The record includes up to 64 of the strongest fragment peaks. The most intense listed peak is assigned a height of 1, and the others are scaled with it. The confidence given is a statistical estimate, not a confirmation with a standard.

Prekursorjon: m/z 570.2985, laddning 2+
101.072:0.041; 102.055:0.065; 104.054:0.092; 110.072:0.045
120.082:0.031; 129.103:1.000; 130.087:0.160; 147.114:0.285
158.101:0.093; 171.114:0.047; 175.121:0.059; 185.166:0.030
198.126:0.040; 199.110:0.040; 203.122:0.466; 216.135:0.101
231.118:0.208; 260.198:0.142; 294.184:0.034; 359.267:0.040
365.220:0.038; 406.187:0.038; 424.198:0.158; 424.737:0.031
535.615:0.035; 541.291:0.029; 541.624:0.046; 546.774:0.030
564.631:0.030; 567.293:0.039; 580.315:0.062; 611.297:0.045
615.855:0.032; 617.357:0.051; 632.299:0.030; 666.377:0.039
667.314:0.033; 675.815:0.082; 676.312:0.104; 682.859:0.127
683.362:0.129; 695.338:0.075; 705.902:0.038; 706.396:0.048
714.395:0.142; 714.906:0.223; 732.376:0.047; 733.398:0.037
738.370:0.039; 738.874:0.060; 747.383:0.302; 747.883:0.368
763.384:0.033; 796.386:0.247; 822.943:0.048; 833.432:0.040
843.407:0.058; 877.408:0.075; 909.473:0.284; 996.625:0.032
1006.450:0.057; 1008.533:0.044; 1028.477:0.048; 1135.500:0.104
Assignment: MVITDSQAFK (confidence 99%)
Modified residues: none | Molecular formula: C50H82N12O16S | Theoretical neutral mass: 1138.5692 Da | Mass error: +11.6 ppm | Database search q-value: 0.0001 | Source protein: Small GTP-binding protein (DEACI_0837, A0A8S0Y209) | Location: 315-324 | Neutral mass: 1138.582 Da | Residues whose order the peaks leave open: S6-Q7
Ion assignments:
* 147.114 = y1
* 294.184 = y2
* 365.220 = y3
* 580.315 = y5
* 695.338 = y6
* 796.386 = y7
* 909.473 = y8
* 1008.533 = y9
* 231.118 = b2
* 129.103 = y1-H2O
* 130.087 = y1-NH3
* 203.122 = a2
* 101.072 = immonium Q
* 104.054 = immonium M
* 120.082 = immonium F

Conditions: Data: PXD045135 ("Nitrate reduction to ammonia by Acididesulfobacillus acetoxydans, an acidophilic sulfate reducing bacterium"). The origin of the sample is Acididesulfobacillus acetoxydans. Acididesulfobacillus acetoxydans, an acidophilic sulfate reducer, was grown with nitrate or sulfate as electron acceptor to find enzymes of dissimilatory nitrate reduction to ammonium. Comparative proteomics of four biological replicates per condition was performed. The sample: strain: DSM 29876; material: cells; medium: anoxic basal medium with glycerol and yeast extract; time: mid-exponential phase; treatment: sulfate as electron acceptor (20 mM sulfate). Proteolytic enzyme: trypsin. For these measurements the instrument was Orbitrap Exploris 480 and fragmentation was done by HCD.